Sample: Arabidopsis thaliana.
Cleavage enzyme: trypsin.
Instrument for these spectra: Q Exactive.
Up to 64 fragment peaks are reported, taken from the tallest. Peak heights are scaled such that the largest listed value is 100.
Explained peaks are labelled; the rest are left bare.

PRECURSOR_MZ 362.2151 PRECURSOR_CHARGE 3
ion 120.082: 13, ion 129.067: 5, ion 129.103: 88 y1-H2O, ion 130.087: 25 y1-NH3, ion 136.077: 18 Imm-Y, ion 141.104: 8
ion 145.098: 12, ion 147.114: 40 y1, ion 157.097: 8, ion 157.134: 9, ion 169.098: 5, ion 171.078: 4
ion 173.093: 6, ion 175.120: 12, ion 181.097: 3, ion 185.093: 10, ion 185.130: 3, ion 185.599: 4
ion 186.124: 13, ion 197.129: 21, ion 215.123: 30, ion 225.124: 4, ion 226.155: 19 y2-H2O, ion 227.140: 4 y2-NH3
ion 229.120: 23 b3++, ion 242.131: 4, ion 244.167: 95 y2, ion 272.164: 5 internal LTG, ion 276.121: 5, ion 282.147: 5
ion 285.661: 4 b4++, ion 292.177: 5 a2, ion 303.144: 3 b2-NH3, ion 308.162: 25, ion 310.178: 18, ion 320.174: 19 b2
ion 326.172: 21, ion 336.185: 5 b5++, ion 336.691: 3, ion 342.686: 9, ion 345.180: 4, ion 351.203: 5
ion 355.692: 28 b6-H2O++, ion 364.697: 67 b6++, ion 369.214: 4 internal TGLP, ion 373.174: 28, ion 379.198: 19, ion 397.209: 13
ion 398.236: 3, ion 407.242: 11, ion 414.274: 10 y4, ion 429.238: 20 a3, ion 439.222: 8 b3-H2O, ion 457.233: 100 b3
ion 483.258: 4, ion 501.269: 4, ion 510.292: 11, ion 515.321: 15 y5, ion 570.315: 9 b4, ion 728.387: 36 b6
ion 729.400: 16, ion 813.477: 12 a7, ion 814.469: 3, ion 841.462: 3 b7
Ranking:
1. RYHLTGLPK	99%
PTMs: none | Molecular formula: C50H81N15O12 | Mass error: +4.2 ppm | Intensity explained: 64% | Backbone bonds with an ion: 7 of 8 | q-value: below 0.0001 | Order not fixed by the main ion series: R1-Y2